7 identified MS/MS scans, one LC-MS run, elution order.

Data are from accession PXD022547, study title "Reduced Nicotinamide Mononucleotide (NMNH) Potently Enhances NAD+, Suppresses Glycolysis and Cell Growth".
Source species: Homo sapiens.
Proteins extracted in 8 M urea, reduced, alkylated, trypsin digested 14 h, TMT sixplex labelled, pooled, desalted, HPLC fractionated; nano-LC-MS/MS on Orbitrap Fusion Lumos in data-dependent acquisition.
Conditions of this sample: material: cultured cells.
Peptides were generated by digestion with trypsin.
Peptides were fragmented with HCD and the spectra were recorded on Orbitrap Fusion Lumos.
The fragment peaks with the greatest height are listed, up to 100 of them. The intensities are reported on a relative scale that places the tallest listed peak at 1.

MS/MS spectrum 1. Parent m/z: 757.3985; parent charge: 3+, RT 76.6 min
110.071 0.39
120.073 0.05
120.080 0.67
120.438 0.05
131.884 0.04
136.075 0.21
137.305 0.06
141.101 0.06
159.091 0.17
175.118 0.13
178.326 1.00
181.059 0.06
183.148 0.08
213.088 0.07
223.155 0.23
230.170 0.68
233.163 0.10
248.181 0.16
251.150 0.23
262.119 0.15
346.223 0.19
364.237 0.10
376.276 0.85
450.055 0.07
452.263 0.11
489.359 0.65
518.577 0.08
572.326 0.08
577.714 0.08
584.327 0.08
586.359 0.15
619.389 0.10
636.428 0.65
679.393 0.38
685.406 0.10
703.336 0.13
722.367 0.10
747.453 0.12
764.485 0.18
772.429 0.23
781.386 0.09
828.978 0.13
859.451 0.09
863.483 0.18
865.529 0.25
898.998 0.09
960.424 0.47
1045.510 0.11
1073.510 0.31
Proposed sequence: HILYGC(+57.02)SELFNATQFIK(+229.16) (99%)
Modified residues: carbamidomethylation on C6 and a TMT 6/10/11-plex tag on K17 | Protein: Sec1 family domain-containing protein 1 (SCFD1, Q8WVM8) | Observed mass: 2269.174 Da
Annotation: 376.276 (y1 +K(+229.16)), 489.359 (y2 +I), 636.428 (y3 +F), 764.485 (y4 +Q), 865.529 (y5 +T), 251.150 (b2 +HI), 364.237 (b3 +L), 960.424 (b8), 1073.510 (b9 +L), 703.336 (b12^2 +FNA), 346.223 (b3-18), 223.155 (a2), 1045.510 (a9), 262.119 (int(FN)), 110.071 (Imm-H), 120.080 (Imm-F), 136.075 (Imm-Y), 230.170 (cleaved tag)

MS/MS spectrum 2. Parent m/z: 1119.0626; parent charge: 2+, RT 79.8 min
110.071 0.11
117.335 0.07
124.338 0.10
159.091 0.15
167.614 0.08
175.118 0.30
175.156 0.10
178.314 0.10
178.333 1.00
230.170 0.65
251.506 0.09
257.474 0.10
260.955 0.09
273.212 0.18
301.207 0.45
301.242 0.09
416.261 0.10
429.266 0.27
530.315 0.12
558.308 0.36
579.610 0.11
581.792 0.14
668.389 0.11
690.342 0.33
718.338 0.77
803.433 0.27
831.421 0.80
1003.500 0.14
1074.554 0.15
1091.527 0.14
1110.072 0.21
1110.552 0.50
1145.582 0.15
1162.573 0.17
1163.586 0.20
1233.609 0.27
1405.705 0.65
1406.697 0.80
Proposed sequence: (+229.16)-AQEC(+57.02)LPYAAWC(+57.02)QLAVAR selected as M+1 (99%)
Modified residues: a TMT 6/10/11-plex tag on the N-terminus, carbamidomethylation on C4 and carbamidomethylation on C11 | Protein: 40-kDa huntingtin-associated protein (F8A1, P23610) | Observed mass: 2236.111 Da (M+1 peak)
Annotation: 175.118 (y1 +R), 416.261 (y4 +AVA), 1003.500 (y8), 1074.554 (y9 +A), 1145.582 (y10 +A), 1405.705 (y12 +PY), 301.207 (b1 +(+229.16)-A), 429.266 (b2 +Q), 558.308 (b3 +E), 718.338 (b4 +C(+57.02)), 831.421 (b5 +L), 1091.527 (b7 +PY), 1162.573 (b8 +A), 1233.609 (b9 +A), 273.212 (a1), 530.315 (a3), 690.342 (a4), 159.091 (Imm-W), 230.170 (cleaved tag), 1163.586 (b8 M+1), 1406.697 (y12 M+1)

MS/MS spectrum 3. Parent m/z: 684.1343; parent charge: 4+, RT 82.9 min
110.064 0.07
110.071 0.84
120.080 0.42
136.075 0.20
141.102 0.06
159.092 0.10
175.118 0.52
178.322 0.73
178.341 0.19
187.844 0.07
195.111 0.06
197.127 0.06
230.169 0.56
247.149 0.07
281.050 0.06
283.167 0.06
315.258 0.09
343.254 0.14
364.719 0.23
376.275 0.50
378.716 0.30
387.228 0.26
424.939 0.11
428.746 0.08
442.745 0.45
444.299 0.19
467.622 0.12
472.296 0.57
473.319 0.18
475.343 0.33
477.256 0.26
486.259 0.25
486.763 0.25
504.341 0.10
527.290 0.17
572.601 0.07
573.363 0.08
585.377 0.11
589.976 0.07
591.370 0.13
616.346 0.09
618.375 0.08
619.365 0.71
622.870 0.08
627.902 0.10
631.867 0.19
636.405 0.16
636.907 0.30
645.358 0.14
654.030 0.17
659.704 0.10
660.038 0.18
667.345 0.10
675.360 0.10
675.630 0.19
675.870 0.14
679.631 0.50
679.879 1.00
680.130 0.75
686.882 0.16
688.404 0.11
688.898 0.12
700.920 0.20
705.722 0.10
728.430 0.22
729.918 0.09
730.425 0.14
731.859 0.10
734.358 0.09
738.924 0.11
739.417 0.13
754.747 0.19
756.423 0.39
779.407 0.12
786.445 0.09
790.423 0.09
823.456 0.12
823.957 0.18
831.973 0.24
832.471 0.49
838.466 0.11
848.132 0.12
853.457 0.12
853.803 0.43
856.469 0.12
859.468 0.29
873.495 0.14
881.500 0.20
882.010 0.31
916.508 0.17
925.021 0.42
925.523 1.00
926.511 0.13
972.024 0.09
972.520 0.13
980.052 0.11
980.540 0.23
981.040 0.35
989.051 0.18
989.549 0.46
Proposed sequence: (+229.16)-LEFHQSVFDELRDK(+229.16)LLER selected as M+1 (99%)
Modified residues: a TMT 6/10/11-plex tag on the N-terminus and a TMT 6/10/11-plex tag on K14 | Protein: Negative elongation factor B (NELFB, Q8WX92) | Observed mass: 2732.508 Da (M+1 peak)
Annotation: 175.118 (y1 +R), 444.299 (y5^2), 636.405 (y8^2 +LRD), 700.920 (y9^2 +E), 467.622 (y9^3), 831.973 (y11^2 +FD), 881.500 (y12^2 +V), 925.021 (y13^2 +S), 989.051 (y14^2 +Q), 659.704 (y14^3), 343.254 (b1 +(+229.16)-L), 472.296 (b2 +E), 619.365 (b3 +F), 756.423 (b4 +H), 378.716 (b4^2), 442.745 (b5^2 +Q), 486.259 (b6^2 +S), 823.456 (y11-17^2), 916.508 (y13-17^2), 980.052 (y14-18^2), 980.540 (y14-17^2), 477.256 (b6-18^2), 315.258 (a1), 591.370 (a3), 728.430 (a4), 679.631 (prec-17^4), 110.071 (Imm-H), 120.080 (Imm-F), 230.169 (cleaved tag), 486.763 (b6^2 M+1), 636.907 (y8^2 M+1), 660.038 (y14^3 M+1), 679.879 (prec-17^4 M+1), 680.130 (prec-17^4 M+2), 823.957 (y11-17^2 M+1), 832.471 (y11^2 M+1), 925.523 (y13^2 M+1), 981.040 (y14-17^2 M+1), 989.549 (y14^2 M+1)

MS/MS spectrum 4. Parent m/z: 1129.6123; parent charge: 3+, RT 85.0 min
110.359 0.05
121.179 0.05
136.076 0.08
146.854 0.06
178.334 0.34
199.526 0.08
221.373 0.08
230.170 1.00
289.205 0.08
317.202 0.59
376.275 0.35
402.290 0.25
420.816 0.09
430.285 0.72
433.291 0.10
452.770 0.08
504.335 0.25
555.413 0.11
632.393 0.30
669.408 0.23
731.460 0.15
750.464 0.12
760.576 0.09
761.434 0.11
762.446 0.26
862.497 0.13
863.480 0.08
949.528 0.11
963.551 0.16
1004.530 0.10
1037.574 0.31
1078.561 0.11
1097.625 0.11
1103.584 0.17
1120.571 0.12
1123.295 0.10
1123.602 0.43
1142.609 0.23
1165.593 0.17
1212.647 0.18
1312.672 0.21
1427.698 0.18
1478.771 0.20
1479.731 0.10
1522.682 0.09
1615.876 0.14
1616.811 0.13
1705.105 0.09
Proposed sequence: (+229.16)-SLPFSENVSAVQK(+229.16)LDFSDTMVQQK(+229.16) selected as M+1 (98%)
Modified residues: a TMT 6/10/11-plex tag on the N-terminus, a TMT 6/10/11-plex tag on K13 and a TMT 6/10/11-plex tag on K24 | Protein: Serine/threonine-protein kinase N2 (PKN2, Q16513) | Observed mass: 3385.815 Da (M+1 peak)
Annotation: 376.275 (y1 +K(+229.16)), 504.335 (y2 +Q), 632.393 (y3 +Q), 731.460 (y4 +V), 862.497 (y5 +M), 963.551 (y6 +T), 1078.561 (y7 +D), 1165.593 (y8 +S), 1312.672 (y9 +F), 1427.698 (y10 +D), 949.528 (y12^2 +K(+229.16)L), 1478.771 (y22^2), 317.202 (b1 +(+229.16)-S), 430.285 (b2 +L), 761.434 (b5 +PFS), 1004.530 (b7 +EN), 1103.584 (b8 +V), 1037.574 (b15^2), 289.205 (a1), 402.290 (a2), 1123.295 (prec-18^3), 1123.602 (prec-17^3), 230.170 (cleaved tag)

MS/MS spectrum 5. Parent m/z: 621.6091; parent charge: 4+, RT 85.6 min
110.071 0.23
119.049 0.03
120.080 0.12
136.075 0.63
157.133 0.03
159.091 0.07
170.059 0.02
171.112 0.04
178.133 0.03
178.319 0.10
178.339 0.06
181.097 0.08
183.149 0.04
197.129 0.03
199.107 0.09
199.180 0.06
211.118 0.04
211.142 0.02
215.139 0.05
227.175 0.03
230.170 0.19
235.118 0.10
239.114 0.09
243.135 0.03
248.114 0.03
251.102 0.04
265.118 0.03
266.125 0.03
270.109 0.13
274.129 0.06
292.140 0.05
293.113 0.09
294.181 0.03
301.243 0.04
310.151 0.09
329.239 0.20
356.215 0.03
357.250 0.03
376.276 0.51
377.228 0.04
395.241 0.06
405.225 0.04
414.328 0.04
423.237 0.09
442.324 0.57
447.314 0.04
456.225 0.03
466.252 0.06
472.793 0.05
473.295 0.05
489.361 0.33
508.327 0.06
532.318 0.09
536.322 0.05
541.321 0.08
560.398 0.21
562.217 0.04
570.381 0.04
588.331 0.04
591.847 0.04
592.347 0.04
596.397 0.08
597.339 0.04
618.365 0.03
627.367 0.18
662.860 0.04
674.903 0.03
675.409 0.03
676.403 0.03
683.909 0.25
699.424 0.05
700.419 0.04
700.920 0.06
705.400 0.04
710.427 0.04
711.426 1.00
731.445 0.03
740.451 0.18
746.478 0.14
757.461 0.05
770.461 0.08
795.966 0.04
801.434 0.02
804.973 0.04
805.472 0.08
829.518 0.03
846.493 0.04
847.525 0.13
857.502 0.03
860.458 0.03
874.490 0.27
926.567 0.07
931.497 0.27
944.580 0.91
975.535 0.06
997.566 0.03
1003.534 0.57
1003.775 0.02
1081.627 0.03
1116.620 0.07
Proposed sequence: (+229.16)-VLPGDYEILATHPTWALK(+229.16) selected as M+1 (99%)
Modified residues: a TMT 6/10/11-plex tag on the N-terminus and a TMT 6/10/11-plex tag on K18 | Observed mass: 2482.407 Da (M+1 peak)
Annotation: 376.276 (y1 +K(+229.16)), 489.361 (y2 +L), 560.398 (y3 +A), 746.478 (y4 +W), 847.525 (y5 +T), 944.580 (y6 +P), 472.793 (y6^2), 541.321 (y7^2 +H), 591.847 (y8^2 +T), 627.367 (y9^2 +A), 683.909 (y10^2 +L), 740.451 (y11^2 +I), 804.973 (y12^2 +E), 329.239 (b1 +(+229.16)-V), 442.324 (b2 +L), 596.397 (b4 +PG), 711.426 (b5 +D), 874.490 (b6 +Y), 1003.534 (b7 +E), 1116.620 (b8 +I), 829.518 (y5-18), 926.567 (y6-18), 532.318 (y7-18^2), 618.365 (y9-18^2), 674.903 (y10-18^2), 731.445 (y11-18^2), 795.966 (y12-18^2), 301.243 (a1), 414.328 (a2), 846.493 (a6), 975.535 (a7), 171.112 (int(PT-28)), 181.097 (int(PT-18)), 199.107 (int(PT)), 199.180 (int(IL-28)), 211.118 (int(TH-28)), 215.139 (int(EI-28)), 227.175 (int(IL)), 235.118 (int(HP)), 239.114 (int(TH)), 243.135 (int(EI)), 265.118 (int(YE-28)), 270.109 (int(PGD)), 292.140 (int(ATH-18)), 293.113 (int(YE)), 310.151 (int(ATH)), 423.237 (int(LATH)), 456.225 (int(PTWA)), 562.217 (int(PGDYE)), 110.071 (Imm-H), 136.075 (Imm-Y), 159.091 (Imm-W), 230.170 (cleaved tag), 473.295 (y6^2 M+1), 592.347 (y8^2 M+1), 675.409 (y10-18^2 M+1), 805.472 (y12^2 M+1)

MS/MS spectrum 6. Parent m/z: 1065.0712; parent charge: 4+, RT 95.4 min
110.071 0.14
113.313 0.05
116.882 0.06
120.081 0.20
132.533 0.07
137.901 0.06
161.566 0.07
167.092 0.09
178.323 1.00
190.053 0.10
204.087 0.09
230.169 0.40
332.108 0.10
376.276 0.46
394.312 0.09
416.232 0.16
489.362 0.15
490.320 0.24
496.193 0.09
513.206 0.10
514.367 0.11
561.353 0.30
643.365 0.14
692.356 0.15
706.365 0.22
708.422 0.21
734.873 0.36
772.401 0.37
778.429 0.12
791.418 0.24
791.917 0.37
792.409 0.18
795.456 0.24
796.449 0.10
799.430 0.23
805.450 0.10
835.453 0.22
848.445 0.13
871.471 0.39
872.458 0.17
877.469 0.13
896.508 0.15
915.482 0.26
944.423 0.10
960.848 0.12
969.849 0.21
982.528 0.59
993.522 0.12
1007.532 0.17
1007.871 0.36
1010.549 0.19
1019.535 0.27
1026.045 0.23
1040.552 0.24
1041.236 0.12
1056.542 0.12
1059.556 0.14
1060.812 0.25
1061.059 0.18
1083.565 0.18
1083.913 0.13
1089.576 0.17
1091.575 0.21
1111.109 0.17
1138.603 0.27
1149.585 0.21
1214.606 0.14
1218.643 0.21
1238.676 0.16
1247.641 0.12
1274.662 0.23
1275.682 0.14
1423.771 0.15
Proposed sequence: (+229.16)-ADNIEVFAQGHGIIQVDK(+229.16)AYDYLVQNTSFANK(+229.16) selected as M+1 (95%)
Modified residues: a TMT 6/10/11-plex tag on the N-terminus, a TMT 6/10/11-plex tag on K18 and a TMT 6/10/11-plex tag on K32 | Protein: Tripeptidyl-peptidase 2 (TPP2, P29144) | Observed mass: 4256.256 Da (M+1 peak)
Annotation: 376.276 (y1 +K(+229.16)), 490.320 (y2 +N), 561.353 (y3 +A), 708.422 (y4 +F), 795.456 (y5 +S), 896.508 (y6 +T), 1010.549 (y7 +N), 1138.603 (y8 +Q), 416.232 (b2 +(+229.16)-AD), 643.365 (b4 +NI), 772.401 (b5 +E), 871.471 (b6 +V), 1089.576 (b8 +FA), 1274.662 (b10 +QG), 706.365 (b11^2 +H), 734.873 (b12^2 +G), 791.418 (b13^2 +I), 778.429 (y5-17), 993.522 (y7-17), 110.071 (Imm-H), 120.081 (Imm-F), 230.169 (cleaved tag), 791.917 (b13^2 M+1)

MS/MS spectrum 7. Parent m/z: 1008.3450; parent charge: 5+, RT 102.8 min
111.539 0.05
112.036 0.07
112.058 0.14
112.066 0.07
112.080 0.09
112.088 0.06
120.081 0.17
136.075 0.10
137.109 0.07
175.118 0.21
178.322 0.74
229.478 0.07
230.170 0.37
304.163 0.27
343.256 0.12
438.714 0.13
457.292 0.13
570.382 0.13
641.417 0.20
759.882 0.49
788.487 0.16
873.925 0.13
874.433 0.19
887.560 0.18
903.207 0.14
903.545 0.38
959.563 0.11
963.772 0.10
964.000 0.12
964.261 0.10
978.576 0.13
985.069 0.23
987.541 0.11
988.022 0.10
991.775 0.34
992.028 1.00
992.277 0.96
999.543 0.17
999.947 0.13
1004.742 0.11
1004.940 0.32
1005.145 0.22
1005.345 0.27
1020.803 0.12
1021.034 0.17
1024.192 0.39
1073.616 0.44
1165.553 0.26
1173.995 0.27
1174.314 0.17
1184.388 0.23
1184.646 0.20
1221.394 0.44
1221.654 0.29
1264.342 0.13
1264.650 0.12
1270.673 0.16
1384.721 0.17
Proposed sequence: (+229.16)-LNLAFVAN(+0.98)LFNK(+229.16)YPALTK(+229.16)PENQDIDWTLLEGETREER selected as M+1 (85%)
Modified residues: a TMT 6/10/11-plex tag on the N-terminus, deamidation on N8, a TMT 6/10/11-plex tag on K12 and a TMT 6/10/11-plex tag on K18 | Protein: Plastin-3 (PLS3, P13797) | Observed mass: 5036.689 Da (M+1 peak)
Annotation: 175.118 (y1 +R), 304.163 (y2 +E), 438.714 (y7^2), 759.882 (y12^2), 873.925 (y14^2 +ID), 1165.553 (y19^2), 343.256 (b1 +(+229.16)-L), 457.292 (b2 +N), 570.382 (b3 +L), 641.417 (b4 +A), 788.487 (b5 +F), 887.560 (b6 +V), 1073.616 (b8 +AN(+0.98)), 903.207 (b18^3), 978.576 (b20^3 +PE), 1004.742 (prec-17^5), 112.088 (Imm-R-17), 120.081 (Imm-F), 136.075 (Imm-Y), 230.170 (cleaved tag), 874.433 (y14^2 M+1), 903.545 (b18^3 M+1), 1004.940 (prec-17^5 M+1), 1005.145 (prec-17^5 M+2), 1005.345 (prec-17^5 M+3)